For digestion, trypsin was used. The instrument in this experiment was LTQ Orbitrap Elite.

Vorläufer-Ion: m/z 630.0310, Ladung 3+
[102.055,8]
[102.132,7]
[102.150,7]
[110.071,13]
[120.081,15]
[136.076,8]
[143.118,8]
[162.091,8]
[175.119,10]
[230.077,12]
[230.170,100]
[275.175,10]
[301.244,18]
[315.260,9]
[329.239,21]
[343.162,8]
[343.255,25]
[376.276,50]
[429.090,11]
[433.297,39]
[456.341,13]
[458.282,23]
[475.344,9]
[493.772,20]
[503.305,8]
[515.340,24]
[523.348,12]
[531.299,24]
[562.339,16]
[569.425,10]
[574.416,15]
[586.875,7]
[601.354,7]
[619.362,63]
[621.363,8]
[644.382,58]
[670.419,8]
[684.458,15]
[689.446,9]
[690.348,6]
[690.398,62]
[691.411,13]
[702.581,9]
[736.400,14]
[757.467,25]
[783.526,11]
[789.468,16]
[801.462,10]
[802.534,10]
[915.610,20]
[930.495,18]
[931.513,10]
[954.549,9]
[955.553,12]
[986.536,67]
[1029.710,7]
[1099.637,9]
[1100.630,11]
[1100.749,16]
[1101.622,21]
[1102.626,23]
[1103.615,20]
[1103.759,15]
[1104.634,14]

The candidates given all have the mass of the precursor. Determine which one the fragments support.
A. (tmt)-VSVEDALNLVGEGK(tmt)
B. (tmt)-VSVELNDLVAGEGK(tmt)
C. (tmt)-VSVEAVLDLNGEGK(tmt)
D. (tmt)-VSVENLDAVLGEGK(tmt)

Option B. Count of matched b and y ions: 7 for A, 11 for B, 7 for C and 8 for D.

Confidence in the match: firm, 99%
Peak annotations: 102.055 -> immonium E, 230.077 -> ND internal, 230.170 -> whole tag, 301.244 -> a1, 329.239 -> b1, 343.162 -> LND internal, 376.276 -> y1, 433.297 -> y2, 515.340 -> b3, 562.339 -> y3, 601.354 -> y4-H2O, 619.362 -> y4, 644.382 -> b4, 690.398 -> y5, 757.467 -> b5, 789.468 -> y6, 986.536 -> b7